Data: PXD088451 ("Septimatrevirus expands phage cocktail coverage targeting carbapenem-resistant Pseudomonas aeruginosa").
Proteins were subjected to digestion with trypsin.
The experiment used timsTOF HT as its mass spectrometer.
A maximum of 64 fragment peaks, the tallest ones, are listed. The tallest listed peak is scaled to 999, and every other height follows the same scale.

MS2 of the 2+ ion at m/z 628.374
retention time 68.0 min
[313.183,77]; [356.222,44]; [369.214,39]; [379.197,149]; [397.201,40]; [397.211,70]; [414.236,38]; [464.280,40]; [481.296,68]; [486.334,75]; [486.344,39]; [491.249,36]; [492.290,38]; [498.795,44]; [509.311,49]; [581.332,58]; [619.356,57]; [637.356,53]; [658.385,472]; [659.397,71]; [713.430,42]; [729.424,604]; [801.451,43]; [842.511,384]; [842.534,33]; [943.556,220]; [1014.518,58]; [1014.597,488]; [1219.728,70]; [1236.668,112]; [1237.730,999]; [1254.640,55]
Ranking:
- QIATLAGDVVLR: 0.99
Chemical formula: C55H98N16O17
Calculated monoisotopic mass: 1254.7296 Da
Explained intensity: 57%
Bond coverage: 6 of 11
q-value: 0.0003
Annotation:
729.42  y7
1014.60  y10
658.39  y6
842.51  y8
943.56  y9
313.18  b3
397.21  b4-NH3
581.33  b6-NH3
619.36  parent-H2O++
637.36  b7-H2O
509.31  b5-H2O
498.80  y10-H2O++
486.34  y4
414.24  b4